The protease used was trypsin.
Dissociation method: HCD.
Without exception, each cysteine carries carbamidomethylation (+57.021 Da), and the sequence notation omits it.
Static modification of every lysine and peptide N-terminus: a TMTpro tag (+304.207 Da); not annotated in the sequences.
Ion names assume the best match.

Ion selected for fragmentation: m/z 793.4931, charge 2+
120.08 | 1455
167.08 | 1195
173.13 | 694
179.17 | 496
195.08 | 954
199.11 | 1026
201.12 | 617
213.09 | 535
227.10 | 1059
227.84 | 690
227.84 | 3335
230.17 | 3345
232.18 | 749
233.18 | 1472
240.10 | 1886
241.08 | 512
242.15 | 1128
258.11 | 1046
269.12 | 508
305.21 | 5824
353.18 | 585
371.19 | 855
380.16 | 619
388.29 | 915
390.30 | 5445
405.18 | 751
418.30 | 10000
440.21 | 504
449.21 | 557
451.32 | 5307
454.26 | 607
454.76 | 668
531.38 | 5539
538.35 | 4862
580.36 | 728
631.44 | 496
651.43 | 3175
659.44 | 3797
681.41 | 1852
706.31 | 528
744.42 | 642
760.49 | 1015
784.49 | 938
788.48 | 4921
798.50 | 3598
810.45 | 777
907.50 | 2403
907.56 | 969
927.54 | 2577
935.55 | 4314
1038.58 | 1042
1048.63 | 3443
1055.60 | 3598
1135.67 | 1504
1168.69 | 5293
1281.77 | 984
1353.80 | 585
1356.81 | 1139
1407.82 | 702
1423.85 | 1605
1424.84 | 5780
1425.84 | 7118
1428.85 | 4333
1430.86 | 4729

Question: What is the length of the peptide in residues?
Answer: Peptide length = 8 residues.

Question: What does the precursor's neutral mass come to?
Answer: 1584.972 Da; that is (m/z − 1.00728) times 2.

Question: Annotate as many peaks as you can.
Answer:
- 451.32: y1 +K
- 538.35: y2 +S
- 651.43: y3 +L
- 798.50: y4 +F
- 927.54: y5 +E
- 1055.60: y6 +Q
- 1168.69: y7 +I
- 418.30: b1 +I
- 531.38: b2 +I
- 659.44: b3 +Q
- 788.48: b4 +E
- 935.55: b5 +F
- 1048.63: b6 +L
- 1135.67: b7 +S
- 1038.58: y6-NH3
- 390.30: a1
- 631.44: a3
- 760.49: a4
- 907.56: a5
- 784.49: p-H2O++
- 173.13: LS-CO internal
- 201.12: LS internal
- 240.10: QE-H2O internal
- 242.15: IQ internal
- 258.11: QE internal
- 353.18: IQE-H2O internal
- 371.19: IQE internal
- 405.18: QEF internal
- 120.08: imm. F
- 305.21: intact tag

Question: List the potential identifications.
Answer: IIQEFLSK - 0.99

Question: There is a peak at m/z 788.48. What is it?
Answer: m/z 788.48 is due to b4, that is, the first 4 residues (IIQE), charge 1+.